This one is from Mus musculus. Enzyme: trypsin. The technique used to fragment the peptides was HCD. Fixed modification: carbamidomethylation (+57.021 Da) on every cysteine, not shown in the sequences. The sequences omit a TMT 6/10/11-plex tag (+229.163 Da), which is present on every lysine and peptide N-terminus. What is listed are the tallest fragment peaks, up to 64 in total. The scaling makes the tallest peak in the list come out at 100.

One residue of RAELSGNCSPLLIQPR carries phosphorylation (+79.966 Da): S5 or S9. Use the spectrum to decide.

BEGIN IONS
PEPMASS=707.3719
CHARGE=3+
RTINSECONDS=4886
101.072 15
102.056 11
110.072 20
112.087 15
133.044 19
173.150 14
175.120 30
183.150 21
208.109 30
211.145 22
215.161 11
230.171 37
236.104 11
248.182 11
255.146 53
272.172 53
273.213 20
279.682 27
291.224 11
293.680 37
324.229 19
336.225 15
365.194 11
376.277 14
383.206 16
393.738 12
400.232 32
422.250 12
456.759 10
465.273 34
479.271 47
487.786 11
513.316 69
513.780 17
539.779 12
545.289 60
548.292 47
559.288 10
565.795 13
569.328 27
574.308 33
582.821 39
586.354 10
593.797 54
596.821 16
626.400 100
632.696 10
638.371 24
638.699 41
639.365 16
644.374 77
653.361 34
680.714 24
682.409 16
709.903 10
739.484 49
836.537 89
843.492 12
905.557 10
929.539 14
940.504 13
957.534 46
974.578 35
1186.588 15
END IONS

Fits S9, not S5: b7^2 at 479.271, b6 at 843.492 and b7 at 957.534. With the modification at S9, the peptide reads RAELSGNCS[+79.9663]PLLIQPR.

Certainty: 0.99
Identified fragments: {"y5": 626.40, "y7": 836.54, "y4": 513.32, "b9-98^2": 593.80, "y2": 272.17, "y2-17": 255.15, "y6": 739.48, "b7^2": 479.27, "b7": 957.53, "cleaved tag": 230.17, "b3^2": 293.68, "y3": 400.23, "y1": 175.12, "b3-17": 569.33, "PL internal": 211.15, "PL-28 internal": 183.15, "PLL internal": 324.23, "imm. C(cam)": 133.04, "b4-17": 682.41, "y3-17": 383.21, "imm. R-17": 112.09, "b9-98": 1186.59, "imm. Q": 101.07, "a7": 929.54, "b7-17": 940.50, "b6": 843.49, "b6^2": 422.25, "b5^2": 393.74, "imm. E": 102.06, "b8^2": 559.29, "y8-98": 905.56, "b3": 586.35}